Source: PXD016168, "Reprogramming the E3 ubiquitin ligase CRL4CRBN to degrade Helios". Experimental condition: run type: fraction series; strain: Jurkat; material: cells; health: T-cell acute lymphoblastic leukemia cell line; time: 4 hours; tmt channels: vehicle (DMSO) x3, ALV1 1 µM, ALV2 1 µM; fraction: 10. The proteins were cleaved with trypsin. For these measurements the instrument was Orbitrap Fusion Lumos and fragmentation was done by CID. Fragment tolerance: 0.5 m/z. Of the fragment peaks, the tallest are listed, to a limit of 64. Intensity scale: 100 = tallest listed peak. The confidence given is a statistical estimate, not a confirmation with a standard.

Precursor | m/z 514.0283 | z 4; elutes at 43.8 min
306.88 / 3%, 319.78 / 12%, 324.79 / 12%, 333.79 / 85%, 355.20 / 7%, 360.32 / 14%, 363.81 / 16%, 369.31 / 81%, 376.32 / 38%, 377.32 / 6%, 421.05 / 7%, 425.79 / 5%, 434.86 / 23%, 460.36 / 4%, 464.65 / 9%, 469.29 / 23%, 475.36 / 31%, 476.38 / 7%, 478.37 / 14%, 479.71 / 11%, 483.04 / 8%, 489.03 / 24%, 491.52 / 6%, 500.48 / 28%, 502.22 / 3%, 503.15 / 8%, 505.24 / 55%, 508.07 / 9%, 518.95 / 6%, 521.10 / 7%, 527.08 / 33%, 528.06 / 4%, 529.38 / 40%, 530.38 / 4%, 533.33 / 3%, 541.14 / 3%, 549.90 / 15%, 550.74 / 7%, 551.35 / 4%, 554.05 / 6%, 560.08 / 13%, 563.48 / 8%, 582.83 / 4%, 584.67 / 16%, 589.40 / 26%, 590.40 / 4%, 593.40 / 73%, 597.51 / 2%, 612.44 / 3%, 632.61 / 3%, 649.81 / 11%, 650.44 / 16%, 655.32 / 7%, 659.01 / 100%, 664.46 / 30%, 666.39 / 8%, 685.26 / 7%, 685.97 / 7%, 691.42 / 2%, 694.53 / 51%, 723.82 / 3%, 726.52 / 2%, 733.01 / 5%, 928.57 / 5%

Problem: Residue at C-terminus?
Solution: Lysine (K)

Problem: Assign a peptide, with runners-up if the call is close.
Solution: (+229.16)-ALDHAMSVASDHNVK(+229.16) [high]

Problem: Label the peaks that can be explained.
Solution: 376.32 [y1]; 475.36 [y2]; 589.40 [y3]; 726.52 [y4]; 363.81 [y4^2]; 928.57 [y6]; 500.48 [y7^2]; 549.90 [y8^2]; 593.40 [y9^2]; 659.01 [y10^2]; 694.53 [y11^2]; 529.38 [b3]; 666.39 [b4]; 333.79 [b4^2]; 369.31 [b5^2]; 434.86 [b6^2]; 478.37 [b7^2]; 563.48 [b9^2]; 664.46 [b11^2]; 733.01 [b12^2]; 489.03 [b12^3]; 527.08 [b13^3]; 560.08 [b14^3]; 469.29 [b7-H2O^2]; 377.32 [y1 13C]; 476.38 [y2 13C]; 530.38 [b3 13C]; 590.40 [y3 13C]